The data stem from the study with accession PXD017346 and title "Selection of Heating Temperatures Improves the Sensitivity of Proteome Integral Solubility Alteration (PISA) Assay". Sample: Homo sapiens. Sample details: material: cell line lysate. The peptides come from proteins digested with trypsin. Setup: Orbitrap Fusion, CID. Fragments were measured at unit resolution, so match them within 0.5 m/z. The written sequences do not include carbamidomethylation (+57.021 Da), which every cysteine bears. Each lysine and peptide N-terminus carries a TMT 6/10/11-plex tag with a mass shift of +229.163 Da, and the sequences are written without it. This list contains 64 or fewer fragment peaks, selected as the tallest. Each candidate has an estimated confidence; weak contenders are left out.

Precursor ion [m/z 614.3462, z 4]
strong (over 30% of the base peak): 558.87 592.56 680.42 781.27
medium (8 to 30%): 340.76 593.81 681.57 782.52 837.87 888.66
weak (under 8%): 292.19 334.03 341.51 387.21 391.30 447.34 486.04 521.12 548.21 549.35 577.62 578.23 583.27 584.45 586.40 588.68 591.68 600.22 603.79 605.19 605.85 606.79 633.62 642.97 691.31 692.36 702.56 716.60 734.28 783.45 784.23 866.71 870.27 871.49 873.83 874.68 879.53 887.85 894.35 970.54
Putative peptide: M[Oxidation]SVQPT[Dehydrated]VSLGGFEITPPVVLR [0.45]; alternatively M[Oxidation]SVQPTVS[Dehydrated]LGGFEITPPVVLR [0.25]; alternatively M[Oxidation]SVQPTVSLGGFE[Dehydrated]ITPPVVLR [0.05]
Explained peaks (top candidate):
mz,ion
583.27,y5
680.42,y6
340.76,y6^2
391.30,y7^2
691.31,b4
716.60,b12^2
837.87,b14^2
887.85,b15^2
781.27,y7 or b13^2
584.45,y5 M+1
681.57,y6 M+1